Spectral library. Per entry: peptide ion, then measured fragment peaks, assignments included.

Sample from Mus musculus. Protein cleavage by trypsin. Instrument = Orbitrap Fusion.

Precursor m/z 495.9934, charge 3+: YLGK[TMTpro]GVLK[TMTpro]
136.076	100	imm(Y)
140.144	5	?
181.543	4	?
190.123	8	?
230.171	10	?
232.178	3	?
249.161	53	a2
277.156	12	b2
300.712	3	?
303.208	15	?
305.216	26	whole tag
308.212	3	?
309.718	5	?
366.260	8	?
388.289	25	?
391.250	3	?
451.322	42	y1
461.306	4	?
462.337	5	internal GK[TMTpro]-28
490.333	27	internal GK[TMTpro]
507.359	4	?
518.328	9	b7^2+
547.354	26	internal GK[TMTpro]G
564.379	10	?
564.406	52	y2
575.349	3	?
589.401	3	internal K[TMTpro]GV
603.417	8	internal LGK[TMTpro]
605.415	13	y6^2+
618.428	10	?
646.423	11	internal GK[TMTpro]GV
660.438	4	internal LGK[TMTpro]G
663.475	4	y3
720.496	12	y4
759.506	5	?
1049.684	4	?
1050.683	4	?
1052.693	5	?
1054.702	4	?
1055.701	4	?
Confidence in the match: 0.99

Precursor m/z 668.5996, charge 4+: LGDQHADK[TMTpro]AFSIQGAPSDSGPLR
110.072	8	imm(H)
120.081	10	imm(F)
157.098	9	?
173.129	12	?
175.119	14	y1
186.088	7	internal QG
300.120	6	internal PSD
305.215	5	whole tag
368.230	10	y3-17
388.289	8	?
414.715	23	y8^2+
425.252	7	y4-17
434.237	6	?
442.278	11	y4
469.756	5	?
523.264	10	a5
528.775	6	?
529.311	67	y5
551.259	7	b5
564.293	9	?
585.317	20	b8^2+
606.838	6	?
619.375	6	internal ADK[TMTpro]
620.835	28	b9^2+
622.296	8	b6
644.337	22	y6
672.339	10	?
680.373	10	?
681.343	5	?
690.412	5	internal ADK[TMTpro]A
694.370	15	b10^2+
728.880	32	b11-18^2+
731.370	42	y7
737.323	5	b7
737.886	23	b11^2+
810.412	5	y8-18
811.398	7	y8-17
828.422	100	y8
956.481	25	y10
1084.540	5	y11
Confidence in the match: 0.99

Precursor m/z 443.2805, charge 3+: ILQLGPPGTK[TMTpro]
155.082	52	internal GP
181.536	24	?
196.145	28	?
197.129	28	?
199.181	89	a2
214.156	22	internal LQ-28
224.140	10	?
225.124	26	?
227.176	32	b2
230.171	15	?
242.151	54	internal LQ
252.135	17	internal GPP
267.683	7	y2-18^2+
281.162	11	?
282.146	8	?
284.198	16	?
296.194	14	y3-18^2+
299.172	13	internal QLG
305.215	19	whole tag
310.214	7	?
344.720	54	y4-18^2+
351.204	7	?
355.235	24	b3
367.235	9	?
388.289	9	?
393.247	46	y5-18^2+
395.230	10	?
397.283	9	?
402.253	18	y5^2+
412.257	14	internal LQLG
451.322	80	y1
525.341	8	b5
534.359	16	y2-18
552.369	37	y2
591.381	60	y3-18
609.391	48	y3
688.433	100	y4-18
706.444	56	y4
842.505	7	y6-18
860.517	8	y6
Confidence in the match: 0.99